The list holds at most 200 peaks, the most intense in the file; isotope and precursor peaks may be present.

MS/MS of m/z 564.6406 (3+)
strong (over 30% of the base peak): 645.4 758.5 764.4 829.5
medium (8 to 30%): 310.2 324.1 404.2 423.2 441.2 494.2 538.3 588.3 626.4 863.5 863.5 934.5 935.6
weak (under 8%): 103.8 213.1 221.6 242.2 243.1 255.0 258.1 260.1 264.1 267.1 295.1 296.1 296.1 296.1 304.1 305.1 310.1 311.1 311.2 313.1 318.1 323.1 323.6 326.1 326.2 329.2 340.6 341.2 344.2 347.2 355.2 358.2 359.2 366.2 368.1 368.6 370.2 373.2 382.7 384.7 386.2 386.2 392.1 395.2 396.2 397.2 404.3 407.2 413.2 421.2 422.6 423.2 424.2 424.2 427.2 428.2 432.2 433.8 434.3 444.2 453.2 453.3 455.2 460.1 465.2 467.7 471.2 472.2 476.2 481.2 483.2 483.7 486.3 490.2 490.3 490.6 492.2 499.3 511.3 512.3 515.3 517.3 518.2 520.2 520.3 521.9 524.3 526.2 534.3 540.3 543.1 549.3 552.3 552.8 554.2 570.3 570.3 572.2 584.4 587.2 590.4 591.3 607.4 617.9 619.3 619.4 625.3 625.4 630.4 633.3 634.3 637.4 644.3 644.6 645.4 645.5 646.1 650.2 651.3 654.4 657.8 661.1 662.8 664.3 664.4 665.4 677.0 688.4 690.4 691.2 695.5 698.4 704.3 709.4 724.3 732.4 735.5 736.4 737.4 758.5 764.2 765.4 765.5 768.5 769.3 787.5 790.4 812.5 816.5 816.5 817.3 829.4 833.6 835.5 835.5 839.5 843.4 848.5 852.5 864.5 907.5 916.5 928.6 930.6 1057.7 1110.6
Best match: C(+57.02)DQLIKAKFQLEAK [almost certain]
Modified residues: carbamidomethylation on C1
Error: -4.5 ppm
Matched intensity: 49%
Bond coverage: 6 of 13
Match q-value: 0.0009
Residues whose order the peaks leave open: C1-Q3, I5-K6, K8-F9, Q10-L11, E12-K14
Explained peaks: 645.4 [y11^2] | 764.4 [b13-H2O^2] | 758.5 [b6] | 829.5 [b7] | 934.5 [y8] | 588.3 [y5] | 935.6 [y8 iso1] | 863.5 [y7] | 404.2 [b3] | 386.2 [b3-H2O] | 517.3 [b4] | 570.3 [y5-H2O] | 499.3 [b4-H2O] | 347.2 [y3] | 518.2 [b4 iso1]

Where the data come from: The sample was sourced from Homo sapiens. The sample: strain: FreeStyle 293-F; material: cells; treatment: vehicle (DMSO); time: 10 min. The enzyme used for digestion was trypsin. MS2 resolution: low (0.5 m/z tolerance).